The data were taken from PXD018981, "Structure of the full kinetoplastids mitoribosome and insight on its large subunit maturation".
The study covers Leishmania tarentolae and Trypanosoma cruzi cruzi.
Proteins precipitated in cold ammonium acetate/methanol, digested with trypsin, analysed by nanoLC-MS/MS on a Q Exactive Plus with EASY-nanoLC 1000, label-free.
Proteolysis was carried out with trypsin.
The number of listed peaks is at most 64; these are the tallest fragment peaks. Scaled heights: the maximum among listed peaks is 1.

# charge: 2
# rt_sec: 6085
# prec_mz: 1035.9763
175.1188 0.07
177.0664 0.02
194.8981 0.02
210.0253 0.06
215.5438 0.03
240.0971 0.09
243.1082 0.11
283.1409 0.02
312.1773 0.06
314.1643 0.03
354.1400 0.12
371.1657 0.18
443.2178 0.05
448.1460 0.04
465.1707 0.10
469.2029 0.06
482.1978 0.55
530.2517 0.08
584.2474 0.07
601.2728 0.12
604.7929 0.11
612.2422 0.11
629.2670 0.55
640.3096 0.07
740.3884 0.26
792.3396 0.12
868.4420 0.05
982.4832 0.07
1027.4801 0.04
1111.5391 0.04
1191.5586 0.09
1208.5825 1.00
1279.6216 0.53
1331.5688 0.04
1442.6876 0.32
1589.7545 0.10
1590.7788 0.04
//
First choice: [-17.0265]-QQNQFYAPENQPISMHR (99%)
Modified residues: cyclisation to pyroglutamate on the N-terminus
Molecular formula: C90H131N27O28S
Calculated mass: 2069.9378 Da
Matched intensity: 93%
Neutral mass: 2069.938 Da
Residues whose order the peaks leave open: Q1-Q2, P12-I13
Assigned peaks: 175.1188: y1 | 240.0971: b2 | 243.1082: internal QN | 312.1773: y2 | 354.1400: b3 | 371.1657: internal QNQ | 443.2178: y3 | 465.1707: b4-NH3 | 469.2029: internal PENQ | 482.1978: b4 | 530.2517: y4 | 601.2728: a5 | 604.7929: y10²⁺ | 612.2422: b5-NH3 | 629.2670: b5 | 640.3096: y11²⁺ | 740.3884: y6 | 792.3396: b6 | 868.4420: y7 | 982.4832: y8 | 1111.5391: y9 | 1191.5586: y10-NH3 | 1208.5825: y10 | 1279.6216: y11 | 1331.5688: b11 | 1442.6876: y12 | 1589.7545: y13